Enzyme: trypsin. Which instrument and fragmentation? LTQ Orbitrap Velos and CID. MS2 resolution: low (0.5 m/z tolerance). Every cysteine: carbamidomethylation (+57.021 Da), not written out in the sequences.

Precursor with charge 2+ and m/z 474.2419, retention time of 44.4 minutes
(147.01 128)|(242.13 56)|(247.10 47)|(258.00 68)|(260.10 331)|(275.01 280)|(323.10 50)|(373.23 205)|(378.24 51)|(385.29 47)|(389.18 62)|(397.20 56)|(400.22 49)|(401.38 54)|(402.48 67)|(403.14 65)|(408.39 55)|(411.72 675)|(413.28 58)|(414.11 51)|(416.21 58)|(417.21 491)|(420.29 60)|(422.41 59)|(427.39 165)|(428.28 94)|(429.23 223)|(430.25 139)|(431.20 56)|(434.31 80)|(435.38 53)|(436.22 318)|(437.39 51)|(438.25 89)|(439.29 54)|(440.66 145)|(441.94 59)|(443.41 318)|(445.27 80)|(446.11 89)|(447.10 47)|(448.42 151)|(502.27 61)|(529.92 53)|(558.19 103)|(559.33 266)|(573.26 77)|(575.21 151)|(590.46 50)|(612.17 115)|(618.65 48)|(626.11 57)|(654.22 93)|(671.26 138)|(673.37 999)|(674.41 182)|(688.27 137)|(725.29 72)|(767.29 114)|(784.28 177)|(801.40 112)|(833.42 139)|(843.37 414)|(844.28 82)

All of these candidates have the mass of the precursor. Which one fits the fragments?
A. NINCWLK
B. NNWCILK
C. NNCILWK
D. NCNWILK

D: NCNWILK. In terms of matched b and y ions, the counts are 8 for A, 8 for B, 8 for C and 12 for D.

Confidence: 99%
Annotation:
  673.37 y5
  417.21 y6++
  260.10 y2
  275.01 b2
  559.33 y4
  373.23 y3
  674.41 y5 13C
  784.28 b6-NH3
  575.21 b4
  833.42 y6
  671.26 b5-NH3
  688.27 b5
  147.01 y1
  801.40 b6
  558.19 b4-NH3
  258.00 b2-NH3
  389.18 b3
  242.13 y2-H2O
  247.10 a2